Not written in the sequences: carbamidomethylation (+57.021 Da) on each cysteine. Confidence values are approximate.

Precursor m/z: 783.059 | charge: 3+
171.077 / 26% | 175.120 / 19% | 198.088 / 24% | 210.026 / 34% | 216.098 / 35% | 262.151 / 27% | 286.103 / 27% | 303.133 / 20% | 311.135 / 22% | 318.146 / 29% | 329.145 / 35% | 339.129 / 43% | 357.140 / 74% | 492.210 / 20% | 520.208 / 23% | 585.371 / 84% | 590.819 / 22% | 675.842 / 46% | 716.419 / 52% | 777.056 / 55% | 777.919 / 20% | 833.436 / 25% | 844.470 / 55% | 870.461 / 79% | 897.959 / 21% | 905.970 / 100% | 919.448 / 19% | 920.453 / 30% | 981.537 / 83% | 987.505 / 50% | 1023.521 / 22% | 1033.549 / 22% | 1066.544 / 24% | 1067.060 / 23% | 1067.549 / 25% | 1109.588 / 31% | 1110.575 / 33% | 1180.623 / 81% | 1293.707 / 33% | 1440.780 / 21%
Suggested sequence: QSSAYAGQNFIAQHQMPLLSR (0.99)
Modified residues: none | Molecular formula: C102H159N31O31S | Calculated monoisotopic mass: 2346.1539 Da | Matched intensity: 70% | Bond coverage: 16 of 20 | Observed mass: 2346.155 Da
Ions assigned:
- y1, 175.120
- b2-H2O, 198.088
- b2, 216.098
- y2, 262.151
- b3-NH3, 286.103
- b3, 303.133
- b4-NH3, 357.140
- b5-NH3, 520.208
- y5, 585.371
- y10^2, 590.819
- y6, 716.419
- parent-H2O^3, 777.056
- y13^2, 777.919
- y14-NH3^2, 833.436
- y7, 844.470
- y15^2, 870.461
- y16^2, 905.970
- y8, 981.537
- y17^2, 987.505
- y19^2, 1066.544
- y9, 1109.588
- y10, 1180.623
- y11, 1293.707
- y12, 1440.780

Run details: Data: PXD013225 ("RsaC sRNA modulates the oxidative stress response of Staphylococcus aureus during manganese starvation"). Species of origin: Staphylococcus aureus. Sample details: material: cytoplasmic proteins; method: label-free nanoLC-MS/MS. The protein sample was treated with trypsin for digestion.